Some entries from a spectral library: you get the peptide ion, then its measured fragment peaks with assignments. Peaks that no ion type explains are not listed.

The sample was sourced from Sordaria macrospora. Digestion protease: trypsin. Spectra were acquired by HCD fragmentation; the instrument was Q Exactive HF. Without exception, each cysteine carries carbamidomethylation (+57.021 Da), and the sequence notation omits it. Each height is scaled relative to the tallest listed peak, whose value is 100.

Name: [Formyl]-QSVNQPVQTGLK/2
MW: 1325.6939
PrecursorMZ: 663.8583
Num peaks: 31
101.071 7 immonium Q
129.066 8 a1
129.102 11 y1-H2O
130.087 11 y1-NH3
147.113 19 y1
157.061 27 b1
169.134 4 int PV-CO
197.129 4 int PV
214.119 4 int VN
216.098 14 a2
226.083 78 b2-H2O
243.110 12 int NQ
244.093 59 b2
315.166 8 a3
317.218 12 y3
325.150 39 b3-H2O
325.188 14 int QPV
343.161 11 b3
418.267 30 y4
426.237 4 int PVQT
528.313 4 y5-H2O
529.301 13 y5-NH3
546.325 16 y5
585.263 10 b5
645.393 9 y6
724.433 4 y7-H2O
742.448 100 y7
853.482 17 y8-NH3
870.500 3 y8
967.517 12 y9-NH3
984.550 36 y9
Confidence: 0.90